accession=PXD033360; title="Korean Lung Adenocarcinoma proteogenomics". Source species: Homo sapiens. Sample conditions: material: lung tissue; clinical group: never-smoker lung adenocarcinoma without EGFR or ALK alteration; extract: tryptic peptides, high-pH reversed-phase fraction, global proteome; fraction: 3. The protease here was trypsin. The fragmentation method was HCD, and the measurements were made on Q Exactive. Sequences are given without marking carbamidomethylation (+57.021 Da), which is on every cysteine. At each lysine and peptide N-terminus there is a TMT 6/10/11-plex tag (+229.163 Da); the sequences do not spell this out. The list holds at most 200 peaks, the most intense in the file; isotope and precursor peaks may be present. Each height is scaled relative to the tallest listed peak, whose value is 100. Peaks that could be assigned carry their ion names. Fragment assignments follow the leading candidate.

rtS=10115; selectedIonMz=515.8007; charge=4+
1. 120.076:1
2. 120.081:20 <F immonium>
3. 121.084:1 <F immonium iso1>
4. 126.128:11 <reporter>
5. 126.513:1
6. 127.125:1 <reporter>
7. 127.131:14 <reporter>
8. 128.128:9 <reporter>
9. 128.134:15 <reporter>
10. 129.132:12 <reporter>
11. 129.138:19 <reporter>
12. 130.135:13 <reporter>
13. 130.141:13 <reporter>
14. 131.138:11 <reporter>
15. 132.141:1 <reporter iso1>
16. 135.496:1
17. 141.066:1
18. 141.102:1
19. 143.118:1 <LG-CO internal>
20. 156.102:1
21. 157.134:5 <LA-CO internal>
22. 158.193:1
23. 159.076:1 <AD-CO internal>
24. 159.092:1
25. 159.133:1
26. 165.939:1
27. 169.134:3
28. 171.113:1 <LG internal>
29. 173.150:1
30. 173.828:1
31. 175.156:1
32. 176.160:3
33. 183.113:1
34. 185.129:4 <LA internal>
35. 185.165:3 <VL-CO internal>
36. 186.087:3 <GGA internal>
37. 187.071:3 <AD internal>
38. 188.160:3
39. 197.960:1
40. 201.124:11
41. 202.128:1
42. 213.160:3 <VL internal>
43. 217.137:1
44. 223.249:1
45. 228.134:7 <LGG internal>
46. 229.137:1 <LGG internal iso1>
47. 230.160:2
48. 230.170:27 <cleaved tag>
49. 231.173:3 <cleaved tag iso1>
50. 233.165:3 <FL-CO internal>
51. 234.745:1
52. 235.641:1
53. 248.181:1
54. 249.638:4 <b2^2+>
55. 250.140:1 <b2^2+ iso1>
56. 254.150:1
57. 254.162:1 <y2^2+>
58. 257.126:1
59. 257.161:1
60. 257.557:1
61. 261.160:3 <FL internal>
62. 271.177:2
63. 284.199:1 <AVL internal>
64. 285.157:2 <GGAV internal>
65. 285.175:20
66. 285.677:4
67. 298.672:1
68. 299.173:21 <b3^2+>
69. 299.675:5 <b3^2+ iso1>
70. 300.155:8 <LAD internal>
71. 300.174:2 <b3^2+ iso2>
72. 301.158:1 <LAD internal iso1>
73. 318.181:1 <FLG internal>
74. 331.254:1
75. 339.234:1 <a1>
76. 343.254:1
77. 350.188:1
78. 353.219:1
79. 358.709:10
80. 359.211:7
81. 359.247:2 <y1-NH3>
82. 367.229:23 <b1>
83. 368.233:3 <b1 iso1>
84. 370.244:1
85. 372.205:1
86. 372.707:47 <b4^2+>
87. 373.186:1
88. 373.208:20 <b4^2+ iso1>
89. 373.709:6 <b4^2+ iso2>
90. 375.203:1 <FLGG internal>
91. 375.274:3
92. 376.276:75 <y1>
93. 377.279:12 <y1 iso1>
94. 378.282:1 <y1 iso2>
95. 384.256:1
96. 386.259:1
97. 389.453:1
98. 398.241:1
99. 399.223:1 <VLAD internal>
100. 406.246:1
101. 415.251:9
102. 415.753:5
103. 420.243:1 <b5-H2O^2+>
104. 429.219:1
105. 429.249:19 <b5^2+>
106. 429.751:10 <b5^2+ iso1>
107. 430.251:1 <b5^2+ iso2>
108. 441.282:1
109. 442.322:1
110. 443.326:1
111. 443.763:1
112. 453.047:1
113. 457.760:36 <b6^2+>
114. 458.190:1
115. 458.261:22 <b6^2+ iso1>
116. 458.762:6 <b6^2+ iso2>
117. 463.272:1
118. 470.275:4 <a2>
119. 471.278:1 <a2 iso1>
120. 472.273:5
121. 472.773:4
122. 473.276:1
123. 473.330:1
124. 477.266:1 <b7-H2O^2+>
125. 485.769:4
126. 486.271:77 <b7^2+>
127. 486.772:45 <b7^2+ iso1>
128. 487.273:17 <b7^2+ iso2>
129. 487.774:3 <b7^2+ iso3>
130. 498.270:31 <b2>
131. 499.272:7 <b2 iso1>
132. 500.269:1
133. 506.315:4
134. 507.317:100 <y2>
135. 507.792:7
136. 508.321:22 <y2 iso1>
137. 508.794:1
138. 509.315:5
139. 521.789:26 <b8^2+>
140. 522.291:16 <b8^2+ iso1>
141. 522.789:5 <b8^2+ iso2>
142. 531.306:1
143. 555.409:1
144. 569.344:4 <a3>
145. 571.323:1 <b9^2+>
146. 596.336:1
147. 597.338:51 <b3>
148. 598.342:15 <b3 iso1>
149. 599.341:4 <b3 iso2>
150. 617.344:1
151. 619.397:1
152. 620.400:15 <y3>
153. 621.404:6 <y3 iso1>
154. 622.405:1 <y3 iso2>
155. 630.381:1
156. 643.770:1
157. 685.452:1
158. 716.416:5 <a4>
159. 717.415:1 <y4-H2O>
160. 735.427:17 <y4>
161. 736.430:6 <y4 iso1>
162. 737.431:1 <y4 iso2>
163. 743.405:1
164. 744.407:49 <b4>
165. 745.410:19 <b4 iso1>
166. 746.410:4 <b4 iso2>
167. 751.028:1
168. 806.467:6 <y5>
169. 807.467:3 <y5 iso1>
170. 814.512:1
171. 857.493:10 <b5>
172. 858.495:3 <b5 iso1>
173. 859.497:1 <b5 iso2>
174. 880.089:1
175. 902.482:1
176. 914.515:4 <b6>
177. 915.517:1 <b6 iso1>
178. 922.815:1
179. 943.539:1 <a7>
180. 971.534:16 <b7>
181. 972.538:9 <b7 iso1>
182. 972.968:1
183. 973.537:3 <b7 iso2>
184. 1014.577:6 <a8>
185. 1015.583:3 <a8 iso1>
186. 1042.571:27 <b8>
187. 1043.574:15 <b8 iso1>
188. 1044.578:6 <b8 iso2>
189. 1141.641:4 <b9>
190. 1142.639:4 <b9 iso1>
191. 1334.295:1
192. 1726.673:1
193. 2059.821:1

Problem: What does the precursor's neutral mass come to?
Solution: 2059.174 Da, found by subtracting 1.00728 from the m/z and multiplying the difference by 4.

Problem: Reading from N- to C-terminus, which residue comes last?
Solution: Lysine, i.e. K.

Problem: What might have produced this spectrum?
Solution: HMVFLGGAVLADIMK
Confidence in the match: almost certain, 99%
Other candidates: none

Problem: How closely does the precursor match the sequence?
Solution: +0.4 ppm, based on a calculated m/z of 515.8005.

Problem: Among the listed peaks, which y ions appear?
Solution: y1, y2, y3, y4 and y5.